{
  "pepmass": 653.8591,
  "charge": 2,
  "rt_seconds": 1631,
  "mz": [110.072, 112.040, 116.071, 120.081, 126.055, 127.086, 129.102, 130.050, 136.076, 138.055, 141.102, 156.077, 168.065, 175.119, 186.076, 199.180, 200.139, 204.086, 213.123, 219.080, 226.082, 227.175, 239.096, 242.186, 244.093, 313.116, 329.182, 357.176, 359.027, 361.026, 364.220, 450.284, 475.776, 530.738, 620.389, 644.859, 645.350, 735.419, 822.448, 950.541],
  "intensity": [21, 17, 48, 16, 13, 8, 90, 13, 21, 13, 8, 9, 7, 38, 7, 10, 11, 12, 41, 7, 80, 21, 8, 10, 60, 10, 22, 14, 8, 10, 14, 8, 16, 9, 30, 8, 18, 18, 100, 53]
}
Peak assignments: 120.08 [Imm-F], 130.05 [b1], 175.12 [y1], 226.08 [b2-H2O], 242.19 [int LK], 244.09 [b2], 329.18 [a3], 357.18 [b3], 450.28 [y3], 475.78 [y8 2+], 620.39 [y5], 644.86 [p-H2O 2+], 645.35 [p-NH3 2+], 735.42 [y6], 822.45 [y7], 950.54 [y8]
Best hit: (ac)-SNLKSDAVFKR [very strong]
Mods: acetylation on the N-terminus; Chemical formula: C57H95N17O18; Cleavages seen: 8 of 10; Precursor neutral mass: 1305.704 Da

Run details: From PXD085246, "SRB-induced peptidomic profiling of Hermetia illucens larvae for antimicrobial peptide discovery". Organism of origin: Hermetia illucens. The sample: material: whole larvae; time: fifth-instar larvae, 24 h after challenge; treatment: untreated control; extract: 8 M urea lysate, ultrafiltration filtrate (peptides). Which protease was used? None; the peptides were measured undigested. Fragment spectra were generated by HCD and measured on Q Exactive HF-X.